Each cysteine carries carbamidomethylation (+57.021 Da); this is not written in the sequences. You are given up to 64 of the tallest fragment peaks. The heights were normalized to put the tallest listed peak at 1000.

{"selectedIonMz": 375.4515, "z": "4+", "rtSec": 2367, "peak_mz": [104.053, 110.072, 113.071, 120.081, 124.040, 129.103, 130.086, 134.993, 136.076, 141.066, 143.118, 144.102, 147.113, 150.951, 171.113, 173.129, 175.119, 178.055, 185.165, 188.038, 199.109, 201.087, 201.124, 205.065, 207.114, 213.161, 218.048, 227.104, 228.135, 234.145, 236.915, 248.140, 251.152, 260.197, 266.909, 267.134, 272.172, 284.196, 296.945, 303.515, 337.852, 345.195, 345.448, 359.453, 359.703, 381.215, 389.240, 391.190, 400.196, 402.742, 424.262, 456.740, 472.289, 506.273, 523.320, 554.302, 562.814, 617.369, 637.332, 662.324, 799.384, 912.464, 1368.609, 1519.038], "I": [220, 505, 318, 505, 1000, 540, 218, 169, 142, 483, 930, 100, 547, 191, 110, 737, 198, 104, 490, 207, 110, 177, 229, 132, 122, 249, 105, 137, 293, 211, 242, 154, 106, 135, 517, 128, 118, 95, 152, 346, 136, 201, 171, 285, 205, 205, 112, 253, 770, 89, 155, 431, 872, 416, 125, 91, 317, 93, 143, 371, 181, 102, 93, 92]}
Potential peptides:
- GM[Oxidation]GLIVLHSGHFSK (0.99)
Theoretical neutral mass: 1497.7762 Da
Mass error: +0.4 ppm
Matched intensity: 42%
Bonds covered: 9 of 13
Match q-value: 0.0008
Neutral mass: 1497.777 Da
Assignments:
  400.20 y7++
  147.11 y1
  129.10 y1-H2O
  110.07 H immonium
  120.08 F immonium
  141.07 b2-CH4SO
  456.74 y8++
  506.27 y9++
  662.32 y6
  562.81 y10++
  359.45 parent-CH4SO++++
  391.19 y7-H2O++
  104.05 M immonium
  130.09 y1-NH3
  234.15 y2
  381.22 y3
  359.70 parent-CH4SO++++ isotope
  799.38 y7
  337.85 y9+++
  205.07 b2
  267.13 y7+++
  912.46 y8
  284.20 GLI internal
  554.30 y10-NH3++

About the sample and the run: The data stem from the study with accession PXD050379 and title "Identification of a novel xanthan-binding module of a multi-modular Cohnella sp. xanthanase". Sample species: Cohnella sp. The enzyme used for digestion was trypsin. Note that the data were acquired on Q Exactive HF with HCD fragmentation.